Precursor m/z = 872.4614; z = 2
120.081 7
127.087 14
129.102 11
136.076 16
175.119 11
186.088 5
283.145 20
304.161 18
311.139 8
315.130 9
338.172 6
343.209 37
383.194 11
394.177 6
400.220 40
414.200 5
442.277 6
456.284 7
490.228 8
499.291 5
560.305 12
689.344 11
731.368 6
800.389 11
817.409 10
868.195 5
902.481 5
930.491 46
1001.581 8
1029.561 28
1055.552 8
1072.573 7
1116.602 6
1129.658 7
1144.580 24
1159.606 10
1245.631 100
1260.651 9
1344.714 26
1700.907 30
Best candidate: IDK[+43.0058]VTDVLQEGQEVK
ID confidence: strong
Modified residues: carbamylation on K3 | Chemical formula: C74H126N20O28 | Theoretical neutral mass: 1742.9050 Da | Precursor error: +1.8 ppm | Share of listed intensity explained: 57%
Fragment assignments: y11 (1245.631), y8 (930.491), b3 (400.220), y9 (1029.561), y12 (1344.714), y10 (1144.580), y5 (560.305), y7-NH3 (800.389), y1-H2O (129.102), b3-NH3 (383.194), y6 (689.344), y7 (817.409), internal QEG (315.130), b4 (499.291), internal GQ (186.088), internal GQEV (414.200)

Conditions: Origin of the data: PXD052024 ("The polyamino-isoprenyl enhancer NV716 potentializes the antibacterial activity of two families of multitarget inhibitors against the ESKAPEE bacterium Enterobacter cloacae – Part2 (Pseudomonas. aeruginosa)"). Organism(s): Pseudomonas aeruginosa BWHPSA046. Recorded for this sample: strain: PAO1; material: total cell lysate; extract: streptavidin enrichment of desthiobiotin-clicked proteins. Protease used: trypsin. The experiment used Q Exactive Plus as its mass spectrometer. The software merged each recognised isotope cluster into one peak at charge 1.